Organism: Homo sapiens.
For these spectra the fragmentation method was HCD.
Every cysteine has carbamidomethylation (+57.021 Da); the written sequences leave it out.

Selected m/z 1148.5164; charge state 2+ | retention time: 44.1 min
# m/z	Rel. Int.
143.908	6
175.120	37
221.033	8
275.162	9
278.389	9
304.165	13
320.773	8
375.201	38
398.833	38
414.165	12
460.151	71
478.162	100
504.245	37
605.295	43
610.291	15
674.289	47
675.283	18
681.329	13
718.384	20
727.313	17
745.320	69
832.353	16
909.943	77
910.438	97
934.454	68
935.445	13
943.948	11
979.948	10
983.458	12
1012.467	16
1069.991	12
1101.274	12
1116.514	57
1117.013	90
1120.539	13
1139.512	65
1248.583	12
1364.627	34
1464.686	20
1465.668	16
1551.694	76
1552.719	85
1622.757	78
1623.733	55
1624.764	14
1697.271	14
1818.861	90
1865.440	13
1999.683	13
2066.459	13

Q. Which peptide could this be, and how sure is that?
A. SADGM(ox)PVASTDQWSELTEAER
Assignment confidence: almost certain, 99%

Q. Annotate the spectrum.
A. 175.120 is y(1) | 304.165 is y(2) | 375.201 is y(3) | 414.165 is b(5)-CH4SO | 460.151 is b(5)-H2O | 478.162 is b(5) | 504.245 is y(4) | 605.295 is y(5) | 610.291 is b(7)-CH4SO | 674.289 is b(7) | 681.329 is b(8)-CH4SO | 718.384 is y(6) | 727.313 is b(8)-H2O | 745.320 is b(8) | 832.353 is b(9) | 909.943 is y(16)^2 | 910.438 is y(16)^2 iso1 | 934.454 is y(8) | 983.458 is y(17)^2 | 1116.514 is prec-CH4SO^2 | 1117.013 is prec-CH4SO^2 iso1 | 1120.539 is y(9) | 1139.512 is prec-H2O^2 | 1248.583 is y(10) | 1464.686 is y(12) | 1551.694 is y(13) | 1622.757 is y(14) | 1818.861 is y(16)

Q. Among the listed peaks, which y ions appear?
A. y1, y2, y3, y4, y5, y6, y8, y9, y10, y12, y13, y14, y16 and y17.

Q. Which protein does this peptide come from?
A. Ciliary neurotrophic factor (CNTF, P26441), residues 52 to 72.

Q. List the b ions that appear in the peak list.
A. b5, b7, b8 and b9.